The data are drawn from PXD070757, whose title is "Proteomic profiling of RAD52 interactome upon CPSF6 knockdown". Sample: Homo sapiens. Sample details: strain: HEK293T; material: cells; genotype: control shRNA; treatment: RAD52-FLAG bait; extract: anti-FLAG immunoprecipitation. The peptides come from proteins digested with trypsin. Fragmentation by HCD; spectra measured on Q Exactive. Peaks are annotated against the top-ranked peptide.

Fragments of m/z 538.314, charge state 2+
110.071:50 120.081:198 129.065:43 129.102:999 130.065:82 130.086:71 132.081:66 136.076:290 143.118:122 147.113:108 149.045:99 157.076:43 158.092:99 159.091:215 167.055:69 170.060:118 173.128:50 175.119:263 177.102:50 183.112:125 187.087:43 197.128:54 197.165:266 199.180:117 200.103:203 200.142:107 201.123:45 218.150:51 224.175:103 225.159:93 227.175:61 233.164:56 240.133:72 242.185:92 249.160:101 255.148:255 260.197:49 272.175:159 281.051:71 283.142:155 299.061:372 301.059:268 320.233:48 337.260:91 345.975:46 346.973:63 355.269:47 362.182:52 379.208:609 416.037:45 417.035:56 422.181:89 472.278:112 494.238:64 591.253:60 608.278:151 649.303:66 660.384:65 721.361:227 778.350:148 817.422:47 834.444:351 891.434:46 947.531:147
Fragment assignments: immonium F (120.081), y1-NH3 (158.092), y1 (175.119), b2-H2O (224.175), b2-NH3 (225.159), b2 (242.185), b3-H2O (337.260), b3 (355.269), y3-NH3 (362.182), y3 (379.208), y4 (494.238), y5-NH3 (591.253), y5 (608.278), y6 (721.361), y7-NH3 (817.422), y7 (834.444), y8 (947.531)
Likeliest peptide: KLLINDFGR - 90%
Molecular formula: C49H82N14O13
Monoisotopic mass: 1074.6186 Da
Intensity explained: 31%
Bonds covered: 7 of 8
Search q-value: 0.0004
Source protein: Histone RNA hairpin-binding protein (SLBP, Q14493)
Order not shown by the fragments: F7-G8
Apparently also in the isolation window: WLENISC(cam)R [z=2] - y3 (422.181), y5 (649.303), y6 (778.350), y7 (891.434)